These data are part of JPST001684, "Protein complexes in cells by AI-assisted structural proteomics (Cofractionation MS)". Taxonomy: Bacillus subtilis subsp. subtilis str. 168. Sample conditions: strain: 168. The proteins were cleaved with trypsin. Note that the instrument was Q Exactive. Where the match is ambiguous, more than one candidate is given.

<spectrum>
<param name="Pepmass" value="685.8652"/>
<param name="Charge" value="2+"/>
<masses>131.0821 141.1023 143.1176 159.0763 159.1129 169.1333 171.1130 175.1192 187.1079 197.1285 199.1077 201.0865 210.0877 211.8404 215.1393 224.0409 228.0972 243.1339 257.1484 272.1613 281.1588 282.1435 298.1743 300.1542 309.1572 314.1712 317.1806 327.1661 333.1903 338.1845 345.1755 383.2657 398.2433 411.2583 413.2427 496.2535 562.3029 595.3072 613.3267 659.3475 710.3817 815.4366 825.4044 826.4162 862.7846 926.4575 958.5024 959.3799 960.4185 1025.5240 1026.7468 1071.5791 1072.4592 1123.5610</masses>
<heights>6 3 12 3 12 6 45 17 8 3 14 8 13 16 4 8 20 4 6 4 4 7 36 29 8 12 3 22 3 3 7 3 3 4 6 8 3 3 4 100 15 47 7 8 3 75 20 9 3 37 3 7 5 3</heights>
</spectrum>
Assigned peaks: a2 143.1176 | b2 171.1130 | y1 175.1192 | a3 272.1613 | b3-H2O 282.1435 | b3 300.1542 | internal AEL 314.1712 | b4 413.2427 | y6 562.3029 | y7 659.3475 | y10 958.5024 | y11 1071.5791
Rank 1: VAELEGIPGASATR, 90%
Modifications: none; Molecular formula: C58H99N17O21; Calculated monoisotopic mass: 1369.7201 Da; Mass error: -3.1 ppm; Taxon: Bacillus subtilis; Measured neutral mass: 1369.716 Da